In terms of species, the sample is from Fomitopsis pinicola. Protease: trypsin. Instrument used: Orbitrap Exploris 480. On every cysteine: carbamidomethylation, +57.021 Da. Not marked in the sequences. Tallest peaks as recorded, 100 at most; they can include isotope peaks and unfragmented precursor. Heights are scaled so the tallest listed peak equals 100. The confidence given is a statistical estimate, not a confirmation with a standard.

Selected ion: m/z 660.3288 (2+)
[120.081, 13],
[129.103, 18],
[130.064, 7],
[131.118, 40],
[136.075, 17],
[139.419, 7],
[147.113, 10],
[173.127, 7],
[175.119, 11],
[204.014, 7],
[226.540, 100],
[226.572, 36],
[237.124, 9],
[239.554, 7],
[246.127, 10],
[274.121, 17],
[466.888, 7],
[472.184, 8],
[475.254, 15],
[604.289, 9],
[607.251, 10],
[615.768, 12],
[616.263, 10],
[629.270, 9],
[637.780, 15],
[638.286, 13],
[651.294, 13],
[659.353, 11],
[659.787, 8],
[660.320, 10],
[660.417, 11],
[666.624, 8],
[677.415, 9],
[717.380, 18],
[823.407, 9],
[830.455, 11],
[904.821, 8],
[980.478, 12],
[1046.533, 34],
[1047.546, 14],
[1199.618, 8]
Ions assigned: 129.103 y1-H2O, 147.113 y1, 246.127 a2, 274.121 b2, 472.184 b4-H2O, 475.254 y4, 604.289 y5, 717.380 y6, 830.455 y7, 1046.533 y9
First choice: LCSEILEEAQK
Estimated confidence: very high, 99%
Competing matches: none in contention
Formula: C55H94N14O21S; Precursor mass error: -0.6 ppm; Bonds covered: 6 of 10; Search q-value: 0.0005; Measured neutral mass: 1318.643 Da